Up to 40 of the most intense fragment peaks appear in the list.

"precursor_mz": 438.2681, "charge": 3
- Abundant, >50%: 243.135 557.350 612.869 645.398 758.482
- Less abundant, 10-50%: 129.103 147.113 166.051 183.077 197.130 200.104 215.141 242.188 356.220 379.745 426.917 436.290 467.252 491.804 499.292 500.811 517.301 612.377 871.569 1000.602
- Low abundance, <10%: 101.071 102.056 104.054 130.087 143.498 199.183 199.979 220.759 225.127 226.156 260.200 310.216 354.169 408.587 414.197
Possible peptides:
  AQLEILKEQIK - 99%
Molecular formula: C59H105N15O18
Error: +4.8 ppm
Matched intensity: 84%
Cleavages seen: 8 of 10
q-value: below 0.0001
Observed mass: 1311.782 Da
Identified fragments: 612.869: y10-NH3++, 557.350: y9++, 758.482: y6, 243.135: int(LE), 645.398: y5, 129.103: y1-H2O, 200.104: b2, 183.077: b2-NH3, 871.569: y7, 215.141: int(LE-CO), 147.113: y1, 436.290: y7++, 612.377: y10-H2O++, 491.804: y8-H2O++, 517.301: y4, 500.811: y8++, 242.188: y2-H2O, 356.220: int(LEI), 499.292: y4-H2O, 379.745: y6++, 1000.602: y8, 102.056: imm(E), 225.127: int(LE-H2O), 260.200: y2, 101.071: imm(Q), 130.087: y1-NH3

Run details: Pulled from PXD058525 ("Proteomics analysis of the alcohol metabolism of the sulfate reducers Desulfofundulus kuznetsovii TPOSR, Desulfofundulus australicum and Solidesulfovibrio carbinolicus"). Conditions of this sample: material: cells; genotype: wild type; treatment: electron donor: ethanol; dose: 20 mM; medium: sulfate basal medium with cobalt and vitamin B12; time: mid-exponential phase. Peptides were produced with trypsin as the protease. Spectra were acquired by HCD fragmentation; the instrument was Orbitrap Exploris 480.